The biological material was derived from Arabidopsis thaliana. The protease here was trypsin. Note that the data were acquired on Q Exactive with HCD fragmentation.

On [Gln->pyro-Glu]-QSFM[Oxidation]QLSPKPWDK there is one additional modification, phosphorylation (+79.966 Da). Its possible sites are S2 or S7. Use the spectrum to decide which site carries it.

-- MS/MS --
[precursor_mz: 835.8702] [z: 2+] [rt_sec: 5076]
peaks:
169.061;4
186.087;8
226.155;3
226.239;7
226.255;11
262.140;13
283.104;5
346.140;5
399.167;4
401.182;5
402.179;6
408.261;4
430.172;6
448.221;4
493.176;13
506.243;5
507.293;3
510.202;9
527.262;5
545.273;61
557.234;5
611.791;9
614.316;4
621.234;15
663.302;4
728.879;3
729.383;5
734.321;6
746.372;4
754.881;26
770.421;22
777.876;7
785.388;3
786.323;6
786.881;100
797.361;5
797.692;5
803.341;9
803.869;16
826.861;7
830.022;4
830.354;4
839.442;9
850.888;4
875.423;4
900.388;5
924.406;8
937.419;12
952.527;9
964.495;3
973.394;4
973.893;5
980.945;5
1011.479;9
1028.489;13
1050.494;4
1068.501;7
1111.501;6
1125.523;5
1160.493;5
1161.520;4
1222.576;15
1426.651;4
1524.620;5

Modification site S7, peptide [Gln->pyro-Glu]-QSFM[Oxidation]QLS[Phospho]PKPWDK. Localization to S7 is in line with b4 at 493.176, b5 at 621.234 and y7 at 937.419; localization to S2 is not.

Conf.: 0.99
Annotated peaks:
786.88: precursor-H3PO4 2+
545.27: y4
770.42: y6
803.87: precursor-CH4SO 2+
621.23: b5
493.18: b4
1028.49: b9-H3PO4
262.14: y2
937.42: y7
839.44: y7-H3PO4
803.34: b7-H3PO4
952.53: y8-H3PO4
510.20: int(SFM[Oxidation]Q)
826.86: precursor-H2O 2+
734.32: b6
900.39: b8-H3PO4
346.14: b3
557.23: b5-CH4SO
1524.62: b12
527.26: y4-H2O
399.17: int(PWD)
614.32: y10-H3PO4 2+
448.22: y3
663.30: y10 2+
1050.49: y8
1426.65: b12-H3PO4
226.16: int(PK)